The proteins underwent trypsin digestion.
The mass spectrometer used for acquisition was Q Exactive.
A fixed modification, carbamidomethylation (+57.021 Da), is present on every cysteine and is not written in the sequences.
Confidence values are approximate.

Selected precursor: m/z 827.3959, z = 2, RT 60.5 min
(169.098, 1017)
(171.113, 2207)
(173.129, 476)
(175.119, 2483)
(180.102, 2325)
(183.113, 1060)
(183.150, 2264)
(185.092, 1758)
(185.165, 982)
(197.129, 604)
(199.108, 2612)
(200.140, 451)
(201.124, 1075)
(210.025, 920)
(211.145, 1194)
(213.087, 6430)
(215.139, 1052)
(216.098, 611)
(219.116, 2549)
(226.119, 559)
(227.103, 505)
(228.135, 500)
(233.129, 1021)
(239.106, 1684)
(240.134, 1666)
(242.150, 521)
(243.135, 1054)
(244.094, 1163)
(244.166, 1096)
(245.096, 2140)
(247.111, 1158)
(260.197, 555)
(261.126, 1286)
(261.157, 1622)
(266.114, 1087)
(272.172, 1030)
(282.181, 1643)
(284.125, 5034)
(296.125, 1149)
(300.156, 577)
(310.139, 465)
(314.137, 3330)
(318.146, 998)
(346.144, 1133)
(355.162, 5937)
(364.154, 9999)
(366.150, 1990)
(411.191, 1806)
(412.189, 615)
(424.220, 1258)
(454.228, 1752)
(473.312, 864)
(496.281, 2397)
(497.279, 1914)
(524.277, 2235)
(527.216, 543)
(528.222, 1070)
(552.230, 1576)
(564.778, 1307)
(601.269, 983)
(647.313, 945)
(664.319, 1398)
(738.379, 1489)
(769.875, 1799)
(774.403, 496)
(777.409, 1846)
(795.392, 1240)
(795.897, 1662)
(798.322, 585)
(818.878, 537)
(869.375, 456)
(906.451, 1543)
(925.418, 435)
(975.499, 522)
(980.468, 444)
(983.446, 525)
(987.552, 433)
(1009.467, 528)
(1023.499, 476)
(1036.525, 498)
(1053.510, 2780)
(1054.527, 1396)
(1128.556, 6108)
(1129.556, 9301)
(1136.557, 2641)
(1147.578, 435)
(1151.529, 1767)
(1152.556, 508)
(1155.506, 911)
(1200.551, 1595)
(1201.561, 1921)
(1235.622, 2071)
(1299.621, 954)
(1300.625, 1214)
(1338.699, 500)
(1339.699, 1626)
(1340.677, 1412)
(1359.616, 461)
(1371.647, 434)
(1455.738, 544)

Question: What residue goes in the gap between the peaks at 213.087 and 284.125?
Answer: Taking the difference yields 71.038, in agreement with alanine (A), residue mass 71.037.

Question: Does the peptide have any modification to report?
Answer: Yes, the peptide has oxidation on M6.

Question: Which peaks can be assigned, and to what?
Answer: 664.319 y5, 777.409 y6 +I, 906.451 y7 +E, 1053.510 y8 +F, 1200.551 y9 +M(ox), 1299.621 y10 +V, 769.875 y13++ +PAA, 213.087 b2 +DP, 284.125 b3 +A, 355.162 b4 +A, 454.228 b5 +V, 601.269 b6 +M(ox), 1136.557 y9-CH4SO, 1235.622 y10-CH4SO, 266.114 b3-H2O, 185.092 a2, 795.392 precursor-CH4SO++, 818.878 precursor-NH3++, 240.134 int. PAA, 242.150 int. AAV, 318.146 int. AVM(ox), 795.897 precursor-CH4SO++ isotope, 1201.561 y9 isotope, 1300.625 y10 isotope

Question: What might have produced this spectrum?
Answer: DPAAVM(ox)FEINSCRK, probability 0.99

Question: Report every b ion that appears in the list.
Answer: b2, b3, b4, b5 and b6.

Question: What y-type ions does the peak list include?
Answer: y5, y6, y7, y8, y9, y10 and y13.

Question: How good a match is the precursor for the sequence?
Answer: m/z (calc) = 827.3898; error = +7.4 ppm.

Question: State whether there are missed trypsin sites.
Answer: 1 altogether: after R13.